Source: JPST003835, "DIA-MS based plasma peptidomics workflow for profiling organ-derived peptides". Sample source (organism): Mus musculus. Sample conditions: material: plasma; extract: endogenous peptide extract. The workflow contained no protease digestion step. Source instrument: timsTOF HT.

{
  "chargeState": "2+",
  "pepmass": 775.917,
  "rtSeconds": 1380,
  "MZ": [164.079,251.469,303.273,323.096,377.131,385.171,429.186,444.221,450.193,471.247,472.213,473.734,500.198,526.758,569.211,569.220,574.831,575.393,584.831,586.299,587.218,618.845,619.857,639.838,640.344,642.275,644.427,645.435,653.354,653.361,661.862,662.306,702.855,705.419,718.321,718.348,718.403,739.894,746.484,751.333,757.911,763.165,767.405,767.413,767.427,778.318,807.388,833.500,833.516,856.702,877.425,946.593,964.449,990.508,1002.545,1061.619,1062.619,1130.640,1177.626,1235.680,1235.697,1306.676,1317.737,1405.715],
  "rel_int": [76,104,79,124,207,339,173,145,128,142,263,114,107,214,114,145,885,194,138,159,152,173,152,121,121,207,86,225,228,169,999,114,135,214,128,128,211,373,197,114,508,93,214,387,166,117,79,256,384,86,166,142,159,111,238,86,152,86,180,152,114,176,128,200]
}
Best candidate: DLSSSDLSTASKIVK
Reliability: near certain
Other possibilities: none
Chemical formula: C65H115N17O26
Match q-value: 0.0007
Source protein: Pregnancy zone protein (Pzp, Q61838)
Location: 1240-1254
Precursor neutral mass: 1549.819 Da
Peak labels: 661.862 is y13 2+; 574.831 is y11 2+; 833.516 is y8; 385.171 is b4-H2O; 472.213 is b5-H2O; 653.354 is y13-NH3 2+; 645.435 is y6; 767.405 is prec-NH3 2+; 718.403 is y14 2+; 377.131 is internal-SSSD; 746.484 is y7; 1235.680 is y12; 946.593 is y9; 702.855 is b14 2+; 718.321 is b7; 1061.619 is y10; 1130.640 is y11-H2O